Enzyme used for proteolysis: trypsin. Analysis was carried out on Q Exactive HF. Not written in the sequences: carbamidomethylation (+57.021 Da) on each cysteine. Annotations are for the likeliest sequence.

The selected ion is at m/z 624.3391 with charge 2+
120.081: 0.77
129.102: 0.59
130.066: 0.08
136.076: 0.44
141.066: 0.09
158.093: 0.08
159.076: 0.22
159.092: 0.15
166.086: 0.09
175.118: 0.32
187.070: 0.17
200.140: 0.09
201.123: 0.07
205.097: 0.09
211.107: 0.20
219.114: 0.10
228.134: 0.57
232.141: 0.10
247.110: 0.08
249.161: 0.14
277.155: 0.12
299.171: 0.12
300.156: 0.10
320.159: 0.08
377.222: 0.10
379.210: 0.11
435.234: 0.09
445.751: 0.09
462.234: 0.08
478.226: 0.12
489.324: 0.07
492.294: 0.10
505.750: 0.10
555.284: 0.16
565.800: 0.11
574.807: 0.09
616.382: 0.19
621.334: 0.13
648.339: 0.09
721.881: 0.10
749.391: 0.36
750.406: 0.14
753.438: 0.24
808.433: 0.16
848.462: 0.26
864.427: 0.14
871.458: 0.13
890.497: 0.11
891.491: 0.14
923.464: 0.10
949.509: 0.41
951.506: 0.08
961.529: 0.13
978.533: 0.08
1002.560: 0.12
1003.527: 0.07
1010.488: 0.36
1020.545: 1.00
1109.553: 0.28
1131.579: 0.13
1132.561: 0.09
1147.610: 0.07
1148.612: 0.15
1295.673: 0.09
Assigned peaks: y1+ = 175.118; y2+ = 232.141; y3+ = 379.210; y4+ = 492.294; y5+ = 621.334; y6+ = 749.391; y7+ = 848.462; y8+ = 949.509; y9+ = 1020.545; y10+ = 1148.612; y10++ = 574.807; b2+ = 228.134; b3+ = 299.171; y1-NH3+ = 158.093; y9-NH3+ = 1003.527; y10-NH3+ = 1131.579; y10-H2O++ = 565.800; b2-NH3+ = 211.107; a2+ = 200.140; internal-TV = 201.123; internal-FG = 205.097; immonium F = 120.081
Candidates, best first:
1) VQATVQEIFGR, probability 99%
Molecular formula: C55H90N16O17; Monoisotopic mass: 1246.6670 Da; Matched intensity: 47%; Cleavages seen: 10 of 10; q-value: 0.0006
Likely interfering peptide: KGELFFWAHHQLTVR (3+, m/z 623.67): y5+ = 616.382; y6+ = 753.438; y7+ = 890.497; y8+ = 961.529; y9+ = 1147.610